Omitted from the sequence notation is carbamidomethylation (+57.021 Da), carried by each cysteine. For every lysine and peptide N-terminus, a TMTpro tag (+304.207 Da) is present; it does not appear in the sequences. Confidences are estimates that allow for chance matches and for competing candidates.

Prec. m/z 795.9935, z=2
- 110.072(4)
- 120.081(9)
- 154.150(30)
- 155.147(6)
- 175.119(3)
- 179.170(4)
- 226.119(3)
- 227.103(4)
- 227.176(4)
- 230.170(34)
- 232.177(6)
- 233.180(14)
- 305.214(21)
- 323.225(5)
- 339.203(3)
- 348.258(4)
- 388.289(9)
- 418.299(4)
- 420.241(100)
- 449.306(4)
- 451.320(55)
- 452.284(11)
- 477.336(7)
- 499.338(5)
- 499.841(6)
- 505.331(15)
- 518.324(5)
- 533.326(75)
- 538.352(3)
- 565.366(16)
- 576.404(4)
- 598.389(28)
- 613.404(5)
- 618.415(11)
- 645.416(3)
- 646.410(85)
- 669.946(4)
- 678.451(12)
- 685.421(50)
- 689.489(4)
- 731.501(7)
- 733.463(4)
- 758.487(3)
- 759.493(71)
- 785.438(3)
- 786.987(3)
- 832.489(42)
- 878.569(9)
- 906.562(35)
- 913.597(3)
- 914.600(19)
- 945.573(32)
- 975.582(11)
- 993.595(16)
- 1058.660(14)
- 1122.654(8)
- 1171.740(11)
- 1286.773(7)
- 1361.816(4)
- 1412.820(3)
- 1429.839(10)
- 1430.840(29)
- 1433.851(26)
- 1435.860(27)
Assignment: DIILFSFK
Confidence: 99%
Modifications: only the fixed ones; Explained intensity: 66%; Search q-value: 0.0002; Taxon: Homo sapiens; Observed mass: 1589.972 Da; Stretches of unproven order: none
Fragment matches: 120.08 -> F immonium, 227.18 -> internal II, 305.21 -> intact tag, 420.24 -> b1, 451.32 -> y1, 505.33 -> a2, 533.33 -> b2, 598.39 -> y2, 618.42 -> a3, 646.41 -> b3, 685.42 -> y3, 731.50 -> a4, 759.49 -> b4, 786.99 -> parent-H2O^2, 832.49 -> y4, 878.57 -> a5, 906.56 -> b5, 945.57 -> y5, 975.58 -> b6-H2O, 993.60 -> b6, 1058.66 -> y6, 1122.65 -> b7-H2O, 1171.74 -> y7

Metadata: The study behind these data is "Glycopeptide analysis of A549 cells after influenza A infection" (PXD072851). The sample: organism: Homo sapiens; influenza A virus; strain: A549; material: cells; fraction: F13. Digestion protease: trypsin. MS2 fragmentation method: HCD.